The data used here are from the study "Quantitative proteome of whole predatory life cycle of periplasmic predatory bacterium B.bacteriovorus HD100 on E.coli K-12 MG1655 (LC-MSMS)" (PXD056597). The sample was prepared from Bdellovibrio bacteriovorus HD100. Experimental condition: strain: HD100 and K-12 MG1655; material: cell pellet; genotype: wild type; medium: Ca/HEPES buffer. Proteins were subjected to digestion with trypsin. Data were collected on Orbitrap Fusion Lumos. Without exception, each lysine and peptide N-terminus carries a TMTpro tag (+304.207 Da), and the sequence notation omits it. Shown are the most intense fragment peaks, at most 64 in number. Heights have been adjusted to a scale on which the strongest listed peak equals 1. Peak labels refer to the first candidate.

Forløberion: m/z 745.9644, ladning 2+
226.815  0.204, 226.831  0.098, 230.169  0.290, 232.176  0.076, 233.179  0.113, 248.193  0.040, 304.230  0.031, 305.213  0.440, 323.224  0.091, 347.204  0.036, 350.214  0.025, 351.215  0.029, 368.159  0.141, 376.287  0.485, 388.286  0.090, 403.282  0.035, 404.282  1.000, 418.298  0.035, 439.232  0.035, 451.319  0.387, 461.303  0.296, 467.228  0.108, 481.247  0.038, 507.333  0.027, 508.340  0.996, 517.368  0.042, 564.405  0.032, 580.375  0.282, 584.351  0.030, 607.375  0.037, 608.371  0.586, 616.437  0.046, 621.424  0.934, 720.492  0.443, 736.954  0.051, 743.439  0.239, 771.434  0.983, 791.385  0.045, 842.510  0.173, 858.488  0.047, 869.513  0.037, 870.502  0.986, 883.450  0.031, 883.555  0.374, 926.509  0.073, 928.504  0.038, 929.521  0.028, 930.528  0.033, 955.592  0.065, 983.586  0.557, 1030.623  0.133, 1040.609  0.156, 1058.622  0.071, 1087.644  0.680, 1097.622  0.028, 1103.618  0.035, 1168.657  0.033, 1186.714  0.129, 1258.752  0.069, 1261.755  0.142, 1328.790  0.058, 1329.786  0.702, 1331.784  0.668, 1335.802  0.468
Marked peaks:
m/z 451.319: y1
m/z 508.340: y2
m/z 621.424: y3
m/z 720.492: y4
m/z 883.555: y5
m/z 1030.623: y6
m/z 1087.644: y7
m/z 404.282: b1
m/z 461.303: b2
m/z 608.371: b3
m/z 771.434: b4
m/z 870.502: b5
m/z 983.586: b6
m/z 1040.609: b7
m/z 376.287: a1
m/z 580.375: a3
m/z 743.439: a4
m/z 842.510: a5
m/z 955.592: a6
m/z 736.954: parent-H2O 2+
m/z 368.159: int(GFY)
m/z 467.228: int(GFYV)
m/z 305.213: tag ion
Best candidate: VGFYVLGK
Certainty: 99%
Modified residues: only the fixed ones; Chemical formula: C60[13C]14H117N11[15N]4O16; Calculated mass: 1489.9154 Da; Share of listed intensity explained: 71%; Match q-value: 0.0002; Species: Bdellovibrio bacteriovorus; Precursor neutral mass: 1489.914 Da